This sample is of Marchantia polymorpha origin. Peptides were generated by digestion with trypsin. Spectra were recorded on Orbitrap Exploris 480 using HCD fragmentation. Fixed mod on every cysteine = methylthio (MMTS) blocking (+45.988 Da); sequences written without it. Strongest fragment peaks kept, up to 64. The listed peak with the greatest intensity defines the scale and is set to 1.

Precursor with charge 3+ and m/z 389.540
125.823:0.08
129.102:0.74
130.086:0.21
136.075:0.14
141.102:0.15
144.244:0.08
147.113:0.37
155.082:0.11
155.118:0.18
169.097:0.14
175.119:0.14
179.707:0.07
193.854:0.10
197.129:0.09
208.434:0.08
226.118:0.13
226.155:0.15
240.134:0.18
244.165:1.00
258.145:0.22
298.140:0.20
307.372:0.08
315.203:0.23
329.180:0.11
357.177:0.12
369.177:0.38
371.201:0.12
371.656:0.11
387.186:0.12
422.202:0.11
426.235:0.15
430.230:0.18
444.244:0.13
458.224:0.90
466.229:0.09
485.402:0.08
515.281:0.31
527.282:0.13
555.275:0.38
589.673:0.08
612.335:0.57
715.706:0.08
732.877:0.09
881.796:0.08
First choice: KEEAPPAEAPK
How sure: 0.99
Theoretical neutral mass: 1165.5979 Da
Backbone bonds with an ion: 9 of 10
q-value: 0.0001
Residues whose order the peaks leave open: K1-E2
Peak labels:
y2+ 244.165
b4+ 458.224
y1-H2O+ 129.102
y6+ 612.335
b5+ 555.275
b3-H2O+ 369.177
y1+ 147.113
y5+ 515.281
y3+ 315.203
b2+ 258.145
y1-NH3+ 130.086
internal EAP 298.140
b2-H2O+ 240.134
a4+ 430.230
internal AP-CO 141.102
y4-H2O+ 426.235
y2-H2O+ 226.155
internal AP 169.097
a5+ 527.282
y4+ 444.244
b3+ 387.186
internal PPAEA 466.229